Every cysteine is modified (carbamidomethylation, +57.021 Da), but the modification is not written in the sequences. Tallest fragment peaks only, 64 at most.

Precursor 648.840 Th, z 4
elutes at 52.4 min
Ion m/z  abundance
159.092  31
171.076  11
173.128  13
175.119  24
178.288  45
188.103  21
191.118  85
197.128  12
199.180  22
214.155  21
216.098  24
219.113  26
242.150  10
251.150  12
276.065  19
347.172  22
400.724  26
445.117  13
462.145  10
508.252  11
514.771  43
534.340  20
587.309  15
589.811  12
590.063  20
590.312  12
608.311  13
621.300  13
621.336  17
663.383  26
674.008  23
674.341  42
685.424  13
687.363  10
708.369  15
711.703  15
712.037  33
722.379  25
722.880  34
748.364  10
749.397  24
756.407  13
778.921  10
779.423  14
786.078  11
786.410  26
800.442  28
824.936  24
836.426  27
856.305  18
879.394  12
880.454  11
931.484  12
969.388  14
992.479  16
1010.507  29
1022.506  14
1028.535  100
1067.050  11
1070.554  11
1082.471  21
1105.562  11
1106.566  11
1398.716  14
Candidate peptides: {"AFQLINEQHLEQLPMHEFLVR": "almost certain"}
Molecular formula: C118H182N32O32S | Monoisotopic mass: 2591.3319 Da | Explained intensity: 52% | Bonds covered: 13 of 20 | Neutral mass: 2591.331 Da
Annotation: y1 175.119; y4 534.340; y5 663.383; y6 800.442; y6(2+) 400.724; y7 931.484; y8 1028.535; y8(2+) 514.771; y11 1398.716; y12(2+) 756.407; y13(2+) 824.936; y16(2+) 1010.507; y16(3+) 674.008; y17(2+) 1067.050; y17(3+) 711.703; y18(3+) 749.397; b2 219.113; b3 347.172; y14-NH3(2+) 880.454; a2 191.118; internal-QL-CO 214.155; internal-QL 242.150; internal-HL 251.150; internal-EQHL 508.252; y16(3+) iso1 674.341; y17(3+) iso1 712.037

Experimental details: Species: Escherichia coli. The study develops and validates false-discovery-rate estimation for protein-protein interactions identified by crosslinking mass spectrometry in E. coli. In this dataset, complexes affinity-purified from E. coli K12 strains with endogenously SPA-tagged RpoB, NusG or YacL were crosslinked with the photoactivatable crosslinker sulfo-SDA. Crosslinked peptides were separated by size exclusion and acquired per fraction in duplicate injections to map the binding site of YacL on RNA polymerase. Protease: trypsin. Data acquired on Orbitrap Fusion Lumos.